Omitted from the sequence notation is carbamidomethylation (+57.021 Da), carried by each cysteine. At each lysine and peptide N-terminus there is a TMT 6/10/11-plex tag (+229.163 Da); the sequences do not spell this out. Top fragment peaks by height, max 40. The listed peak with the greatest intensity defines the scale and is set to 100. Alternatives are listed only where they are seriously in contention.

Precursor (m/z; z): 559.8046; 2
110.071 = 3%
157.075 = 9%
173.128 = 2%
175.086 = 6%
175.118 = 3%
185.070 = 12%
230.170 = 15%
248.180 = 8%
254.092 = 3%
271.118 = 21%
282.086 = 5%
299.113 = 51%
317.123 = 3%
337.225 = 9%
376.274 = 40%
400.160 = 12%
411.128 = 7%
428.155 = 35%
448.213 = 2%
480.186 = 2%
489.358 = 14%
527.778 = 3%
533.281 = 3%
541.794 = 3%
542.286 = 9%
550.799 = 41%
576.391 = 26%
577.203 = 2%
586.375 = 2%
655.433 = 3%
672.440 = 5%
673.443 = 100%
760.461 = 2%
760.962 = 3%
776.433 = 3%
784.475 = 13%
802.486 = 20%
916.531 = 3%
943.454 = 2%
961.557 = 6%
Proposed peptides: none found

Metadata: Biological source: Thermochaetoides thermophila. Conditions of this sample: strain: CGMCC 3.17990; material: mycelium; medium: CCM medium; time: 3 days growth; temperature: 30, 50 and 55 °C mixed in one TMT set; fraction: 8. Cleavage enzyme: trypsin. Spectra were recorded on Q Exactive Plus using HCD fragmentation.